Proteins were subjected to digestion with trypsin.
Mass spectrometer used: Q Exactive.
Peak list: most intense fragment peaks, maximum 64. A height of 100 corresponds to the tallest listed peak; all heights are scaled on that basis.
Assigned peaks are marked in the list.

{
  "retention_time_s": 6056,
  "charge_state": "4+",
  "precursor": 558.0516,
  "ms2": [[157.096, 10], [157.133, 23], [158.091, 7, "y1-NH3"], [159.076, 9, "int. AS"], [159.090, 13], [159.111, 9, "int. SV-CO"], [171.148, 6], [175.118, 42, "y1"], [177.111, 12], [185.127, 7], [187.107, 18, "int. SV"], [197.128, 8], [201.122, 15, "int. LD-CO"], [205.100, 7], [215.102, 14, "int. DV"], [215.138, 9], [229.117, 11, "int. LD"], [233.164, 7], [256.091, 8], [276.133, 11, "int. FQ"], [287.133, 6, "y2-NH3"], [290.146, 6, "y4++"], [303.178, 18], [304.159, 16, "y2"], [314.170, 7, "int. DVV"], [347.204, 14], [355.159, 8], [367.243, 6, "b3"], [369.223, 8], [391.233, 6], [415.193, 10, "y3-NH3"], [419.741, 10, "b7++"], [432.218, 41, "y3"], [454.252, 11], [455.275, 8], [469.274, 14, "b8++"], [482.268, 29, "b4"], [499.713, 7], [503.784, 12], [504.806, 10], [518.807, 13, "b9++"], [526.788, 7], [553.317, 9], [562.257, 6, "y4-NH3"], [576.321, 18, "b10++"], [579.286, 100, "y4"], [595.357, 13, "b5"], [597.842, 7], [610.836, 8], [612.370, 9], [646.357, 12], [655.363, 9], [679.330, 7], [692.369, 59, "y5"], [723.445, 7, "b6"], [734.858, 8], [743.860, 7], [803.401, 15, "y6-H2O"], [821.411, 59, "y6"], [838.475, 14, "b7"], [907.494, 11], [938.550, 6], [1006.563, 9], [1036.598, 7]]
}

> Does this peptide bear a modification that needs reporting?
No, none.

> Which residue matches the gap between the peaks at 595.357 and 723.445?
The spacing of 128.088 matches lysine (K), whose residue mass is 128.095.

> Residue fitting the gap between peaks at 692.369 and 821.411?
Gap 129.042: glutamate (E), residue mass 129.043.

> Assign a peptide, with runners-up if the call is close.
- RPLDLKDVVDASVEIFQER | high, 99%

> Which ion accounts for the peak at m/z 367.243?
That peak, m/z 367.243, is b3: the first 3 residues (RPL), charge 1+.

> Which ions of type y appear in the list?
y1, y2, y3, y4, y5 and y6.